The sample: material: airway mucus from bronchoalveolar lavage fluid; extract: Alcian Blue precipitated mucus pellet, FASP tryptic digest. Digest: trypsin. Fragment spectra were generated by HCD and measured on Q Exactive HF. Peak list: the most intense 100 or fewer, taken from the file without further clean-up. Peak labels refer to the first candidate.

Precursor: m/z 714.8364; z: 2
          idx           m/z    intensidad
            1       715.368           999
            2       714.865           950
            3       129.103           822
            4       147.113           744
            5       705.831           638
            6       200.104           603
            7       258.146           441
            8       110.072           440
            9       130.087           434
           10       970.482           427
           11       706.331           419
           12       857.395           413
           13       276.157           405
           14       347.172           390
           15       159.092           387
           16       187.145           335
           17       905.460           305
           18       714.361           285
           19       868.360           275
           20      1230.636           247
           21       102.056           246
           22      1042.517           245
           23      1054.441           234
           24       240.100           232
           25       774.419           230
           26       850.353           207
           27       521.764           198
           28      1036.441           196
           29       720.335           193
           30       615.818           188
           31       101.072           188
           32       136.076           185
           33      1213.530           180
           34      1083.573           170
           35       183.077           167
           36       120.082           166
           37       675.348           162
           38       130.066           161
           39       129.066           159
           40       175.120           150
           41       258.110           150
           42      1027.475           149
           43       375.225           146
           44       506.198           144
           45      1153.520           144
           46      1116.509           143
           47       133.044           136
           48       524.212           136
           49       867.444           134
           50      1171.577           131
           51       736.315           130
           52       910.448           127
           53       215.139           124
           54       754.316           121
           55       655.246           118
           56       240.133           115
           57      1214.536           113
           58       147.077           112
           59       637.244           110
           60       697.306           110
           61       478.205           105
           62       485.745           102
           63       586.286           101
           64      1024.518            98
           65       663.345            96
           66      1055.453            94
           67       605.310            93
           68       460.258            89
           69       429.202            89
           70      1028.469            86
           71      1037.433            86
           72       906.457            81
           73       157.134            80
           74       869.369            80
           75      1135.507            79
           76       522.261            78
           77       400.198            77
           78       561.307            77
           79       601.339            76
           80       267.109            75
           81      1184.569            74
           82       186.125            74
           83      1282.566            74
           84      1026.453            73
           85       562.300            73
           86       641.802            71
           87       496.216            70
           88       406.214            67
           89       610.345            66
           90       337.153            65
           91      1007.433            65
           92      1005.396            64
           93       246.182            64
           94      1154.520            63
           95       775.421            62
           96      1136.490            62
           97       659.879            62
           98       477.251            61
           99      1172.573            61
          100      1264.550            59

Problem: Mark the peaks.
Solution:
y1-H2O	129.103
y1	147.113
prec-H2O^2	705.831
y2-H2O	258.146
H immonium	110.072
y1-NH3	130.087
prec-H2O^2 M+1	706.331
y2	276.157
W immonium	159.092
y7	905.460
b7	868.360
a1	102.056
y8	1042.517
b8	1054.441
b2-H2O	240.100
y6	774.419
b7-H2O	850.353
y8^2	521.764
b8-H2O	1036.441
Q immonium	101.072
y5	675.348
b2	258.110
y3	375.225
b4-H2O	506.198
b9	1153.520
b4	524.212
y9	1171.577
b6-H2O	736.315
b6	754.316
b5	655.246
b5-H2O	637.244
y9^2	586.286
y8-H2O	1024.518
b8 M+1	1055.453
y7 M+1	906.457
b7 M+1	869.369
b9-H2O	1135.507
y8^2 M+1	522.261
int VNW	400.198
y4	561.307
int EH	267.109
b10	1282.566
a8	1026.453
y10-NH3^2	641.802
a4	496.216
b9 M+1	1154.520
y6 M+1	775.421
b9-NH3	1136.490
y9 M+1	1172.573
b10-H2O	1264.550

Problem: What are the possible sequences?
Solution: EQEHMVNWVEK (prob. 0.99)

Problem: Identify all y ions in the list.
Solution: y1, y2, y3, y4, y5, y6, y7, y8 and y9.